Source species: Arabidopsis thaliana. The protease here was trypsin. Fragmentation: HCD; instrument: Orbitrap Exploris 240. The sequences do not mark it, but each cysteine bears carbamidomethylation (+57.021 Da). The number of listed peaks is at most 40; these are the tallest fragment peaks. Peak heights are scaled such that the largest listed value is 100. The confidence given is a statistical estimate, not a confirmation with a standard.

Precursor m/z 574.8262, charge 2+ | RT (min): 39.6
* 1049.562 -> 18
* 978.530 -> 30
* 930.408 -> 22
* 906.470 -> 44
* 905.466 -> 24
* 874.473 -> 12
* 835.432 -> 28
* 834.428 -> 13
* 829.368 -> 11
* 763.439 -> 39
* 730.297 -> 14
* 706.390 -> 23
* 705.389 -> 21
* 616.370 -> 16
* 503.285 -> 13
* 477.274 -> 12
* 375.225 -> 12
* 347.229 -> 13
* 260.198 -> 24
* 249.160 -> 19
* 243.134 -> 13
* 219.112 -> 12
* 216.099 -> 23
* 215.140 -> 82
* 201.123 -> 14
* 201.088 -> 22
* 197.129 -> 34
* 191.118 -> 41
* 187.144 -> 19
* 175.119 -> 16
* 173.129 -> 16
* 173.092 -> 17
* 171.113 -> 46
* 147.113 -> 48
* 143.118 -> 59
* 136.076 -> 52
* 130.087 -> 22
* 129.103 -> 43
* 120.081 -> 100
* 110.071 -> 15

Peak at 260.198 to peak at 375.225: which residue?
Gap of 115.027 observed, consistent with residue mass 115.027 for aspartate (D).

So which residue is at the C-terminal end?
Lysine, written K.

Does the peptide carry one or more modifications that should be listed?
No.

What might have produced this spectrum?
VASQFLQDLK
Confidence: 90%

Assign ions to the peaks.
120.08 is immonium F, 129.10 is y1-H2O+, 130.09 is y1-NH3+, 143.12 is a2+, 147.11 is y1+, 171.11 is b2+, 260.20 is y2+, 375.23 is y3+, 503.29 is y4+, 616.37 is y5+, 763.44 is y6+, 874.47 is y7-NH3+, 978.53 is y8+, 1049.56 is y9+

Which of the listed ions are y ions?
y1, y2, y3, y4, y5, y6, y8 and y9.

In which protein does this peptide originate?
Lecithin-cholesterol acyltransferase-like 1 (LCAT1, Q9FZI8), residues 179 to 188; number of other genes with the same peptide: 2.

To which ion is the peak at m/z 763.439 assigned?
m/z 763.439 = y6+; the last 6 residues (FLQDLK), charge 1+.